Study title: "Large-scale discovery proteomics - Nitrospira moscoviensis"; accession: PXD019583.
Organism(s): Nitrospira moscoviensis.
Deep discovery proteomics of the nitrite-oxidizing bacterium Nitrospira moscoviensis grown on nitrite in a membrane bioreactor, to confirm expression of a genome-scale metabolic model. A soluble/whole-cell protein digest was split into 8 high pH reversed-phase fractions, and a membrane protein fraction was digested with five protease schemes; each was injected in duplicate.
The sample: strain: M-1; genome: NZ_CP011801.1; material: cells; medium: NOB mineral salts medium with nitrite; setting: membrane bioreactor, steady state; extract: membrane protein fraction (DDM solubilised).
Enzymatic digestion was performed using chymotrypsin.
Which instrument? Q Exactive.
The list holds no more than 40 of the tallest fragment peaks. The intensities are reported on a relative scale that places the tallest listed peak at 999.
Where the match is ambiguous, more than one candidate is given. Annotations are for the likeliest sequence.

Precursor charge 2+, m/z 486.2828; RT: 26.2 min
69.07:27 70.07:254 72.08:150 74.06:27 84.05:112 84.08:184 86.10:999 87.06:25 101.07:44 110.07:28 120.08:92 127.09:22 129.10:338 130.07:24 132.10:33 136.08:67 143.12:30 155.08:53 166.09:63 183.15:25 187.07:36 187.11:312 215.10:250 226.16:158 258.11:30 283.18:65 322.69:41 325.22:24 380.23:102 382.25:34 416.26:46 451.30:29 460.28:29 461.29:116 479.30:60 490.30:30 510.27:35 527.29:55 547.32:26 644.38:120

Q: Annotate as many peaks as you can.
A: y1 +F (166.09); y4 +PKV (490.30); y5 +G (547.32); y6 +P (644.38); y6(2+) (322.69); b2 +DV (215.10); a2 (187.11); int. PG-28 (127.09); int. PG (155.08); int. PK (226.16); int. GPK (283.18); int. PKV (325.22); int. PGPK (380.23); int. PGPKV (479.30); Imm-P (70.07); Imm-V (72.08); Imm-K-17 (84.08); Imm-L/I (86.10); Imm-F (120.08)

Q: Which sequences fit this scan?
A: DVIPGPKVF - firm, 99%

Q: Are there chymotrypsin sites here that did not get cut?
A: Count: 0.